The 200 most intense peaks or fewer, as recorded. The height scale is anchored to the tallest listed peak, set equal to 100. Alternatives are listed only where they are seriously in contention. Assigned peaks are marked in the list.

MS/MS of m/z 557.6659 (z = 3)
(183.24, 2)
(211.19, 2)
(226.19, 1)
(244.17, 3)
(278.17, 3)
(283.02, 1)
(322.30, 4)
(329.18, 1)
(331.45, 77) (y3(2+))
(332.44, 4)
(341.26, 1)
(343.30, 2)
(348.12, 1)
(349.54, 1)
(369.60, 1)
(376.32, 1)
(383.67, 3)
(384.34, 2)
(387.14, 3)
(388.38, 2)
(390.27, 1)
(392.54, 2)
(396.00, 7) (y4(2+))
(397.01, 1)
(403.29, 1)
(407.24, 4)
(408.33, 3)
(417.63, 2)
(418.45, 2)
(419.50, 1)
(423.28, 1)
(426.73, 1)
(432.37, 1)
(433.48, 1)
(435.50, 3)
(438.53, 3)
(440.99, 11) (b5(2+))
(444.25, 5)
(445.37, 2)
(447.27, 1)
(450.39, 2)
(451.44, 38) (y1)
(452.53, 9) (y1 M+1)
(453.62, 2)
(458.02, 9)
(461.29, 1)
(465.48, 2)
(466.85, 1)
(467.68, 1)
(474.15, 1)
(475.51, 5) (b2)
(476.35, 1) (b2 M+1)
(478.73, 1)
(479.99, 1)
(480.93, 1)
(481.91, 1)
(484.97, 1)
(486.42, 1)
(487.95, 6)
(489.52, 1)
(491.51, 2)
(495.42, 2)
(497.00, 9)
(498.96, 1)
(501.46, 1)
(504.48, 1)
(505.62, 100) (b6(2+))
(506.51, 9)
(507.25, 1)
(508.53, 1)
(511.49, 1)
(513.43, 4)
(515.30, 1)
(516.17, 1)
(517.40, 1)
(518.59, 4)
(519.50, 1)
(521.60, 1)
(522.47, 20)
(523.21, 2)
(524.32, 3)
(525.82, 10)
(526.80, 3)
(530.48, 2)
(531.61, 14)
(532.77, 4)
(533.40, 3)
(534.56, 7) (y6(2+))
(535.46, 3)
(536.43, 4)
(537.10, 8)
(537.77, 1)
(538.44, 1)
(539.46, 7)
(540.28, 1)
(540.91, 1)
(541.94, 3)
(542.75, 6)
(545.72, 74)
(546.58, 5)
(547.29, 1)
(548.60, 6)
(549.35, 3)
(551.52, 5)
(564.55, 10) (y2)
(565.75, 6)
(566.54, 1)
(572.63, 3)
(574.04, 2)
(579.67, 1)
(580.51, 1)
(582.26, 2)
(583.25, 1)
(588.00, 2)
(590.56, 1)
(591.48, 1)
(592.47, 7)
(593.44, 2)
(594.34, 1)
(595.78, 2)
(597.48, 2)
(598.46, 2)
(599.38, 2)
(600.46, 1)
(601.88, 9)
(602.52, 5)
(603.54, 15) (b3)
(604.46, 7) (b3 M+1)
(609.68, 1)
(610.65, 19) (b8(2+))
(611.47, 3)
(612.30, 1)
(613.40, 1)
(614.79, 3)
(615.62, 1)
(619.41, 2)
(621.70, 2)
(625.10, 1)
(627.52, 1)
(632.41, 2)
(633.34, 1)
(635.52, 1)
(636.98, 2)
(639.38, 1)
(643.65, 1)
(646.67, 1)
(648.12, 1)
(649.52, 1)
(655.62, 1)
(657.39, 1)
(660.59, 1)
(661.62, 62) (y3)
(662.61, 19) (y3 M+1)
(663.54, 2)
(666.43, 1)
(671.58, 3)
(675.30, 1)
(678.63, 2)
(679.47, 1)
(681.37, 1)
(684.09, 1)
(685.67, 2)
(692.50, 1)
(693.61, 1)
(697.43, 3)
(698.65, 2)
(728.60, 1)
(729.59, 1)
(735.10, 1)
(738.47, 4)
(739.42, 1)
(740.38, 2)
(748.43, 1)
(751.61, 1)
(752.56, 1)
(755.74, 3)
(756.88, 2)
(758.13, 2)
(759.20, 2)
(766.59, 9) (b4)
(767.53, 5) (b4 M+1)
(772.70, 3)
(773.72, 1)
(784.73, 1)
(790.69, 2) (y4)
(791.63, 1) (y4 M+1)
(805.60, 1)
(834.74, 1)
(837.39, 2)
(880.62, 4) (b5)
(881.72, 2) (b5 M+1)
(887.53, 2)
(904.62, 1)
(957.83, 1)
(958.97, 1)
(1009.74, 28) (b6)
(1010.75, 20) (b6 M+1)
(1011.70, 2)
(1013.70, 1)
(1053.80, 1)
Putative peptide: [TMTpro]-AVQYNEPLK[TMTpro] at M+1, highly likely, 90%; else [TMTpro]-M[Oxidation]LGM[Oxidation]QIPIK[TMTpro], less likely, 10%
Another sequence also explains some of the peaks.
PTMs: a TMTpro tag on the N-terminus and a TMTpro tag on K9; Molecular formula: C64[13C]14H126N14[15N]4O21; Stretches of unproven order: A1-V2

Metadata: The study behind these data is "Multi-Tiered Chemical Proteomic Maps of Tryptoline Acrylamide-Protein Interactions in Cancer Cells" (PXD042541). The material is from Homo sapiens. Experimental condition: strain: Ramos; material: cells. The proteins were cleaved with trypsin. Ion dissociation was performed by CID. Low-resolution MS/MS; allow 0.5 m/z on fragment masses.